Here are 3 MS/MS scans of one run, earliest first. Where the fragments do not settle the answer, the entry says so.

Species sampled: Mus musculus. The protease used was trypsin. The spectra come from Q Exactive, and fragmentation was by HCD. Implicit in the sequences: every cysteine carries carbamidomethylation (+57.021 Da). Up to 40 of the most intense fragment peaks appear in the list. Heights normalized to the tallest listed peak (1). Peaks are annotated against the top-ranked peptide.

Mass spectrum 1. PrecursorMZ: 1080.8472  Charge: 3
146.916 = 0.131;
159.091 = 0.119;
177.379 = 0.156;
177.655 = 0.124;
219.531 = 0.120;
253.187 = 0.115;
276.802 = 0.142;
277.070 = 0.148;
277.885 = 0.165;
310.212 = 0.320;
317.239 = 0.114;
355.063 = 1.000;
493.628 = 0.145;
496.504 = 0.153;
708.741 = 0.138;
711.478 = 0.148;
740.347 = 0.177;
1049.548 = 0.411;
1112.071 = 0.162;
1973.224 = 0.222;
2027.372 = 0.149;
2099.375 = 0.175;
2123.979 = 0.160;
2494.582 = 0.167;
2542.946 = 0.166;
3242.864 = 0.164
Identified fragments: no ion series assigned
Leading candidate: no peptide assigned

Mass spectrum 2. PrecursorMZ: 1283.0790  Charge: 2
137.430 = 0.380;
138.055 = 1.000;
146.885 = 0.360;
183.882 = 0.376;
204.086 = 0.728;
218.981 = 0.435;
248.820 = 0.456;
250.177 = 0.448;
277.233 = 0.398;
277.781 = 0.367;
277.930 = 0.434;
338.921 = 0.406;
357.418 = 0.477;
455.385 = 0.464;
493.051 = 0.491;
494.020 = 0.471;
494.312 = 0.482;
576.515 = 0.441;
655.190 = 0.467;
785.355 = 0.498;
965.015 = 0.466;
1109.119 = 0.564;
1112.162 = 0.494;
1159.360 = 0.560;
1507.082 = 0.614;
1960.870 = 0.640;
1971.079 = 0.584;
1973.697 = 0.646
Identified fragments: no ion series assigned
Leading candidate: unknown

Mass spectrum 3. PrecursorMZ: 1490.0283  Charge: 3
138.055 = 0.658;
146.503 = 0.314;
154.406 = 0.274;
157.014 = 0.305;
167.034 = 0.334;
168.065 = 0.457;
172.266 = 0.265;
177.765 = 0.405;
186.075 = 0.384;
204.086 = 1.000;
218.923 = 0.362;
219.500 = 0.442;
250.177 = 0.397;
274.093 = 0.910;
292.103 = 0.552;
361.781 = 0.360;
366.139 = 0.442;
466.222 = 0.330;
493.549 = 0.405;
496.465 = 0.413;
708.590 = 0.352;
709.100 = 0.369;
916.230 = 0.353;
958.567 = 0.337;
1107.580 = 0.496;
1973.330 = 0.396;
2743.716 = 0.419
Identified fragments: no ion series assigned
Leading candidate: no reliable match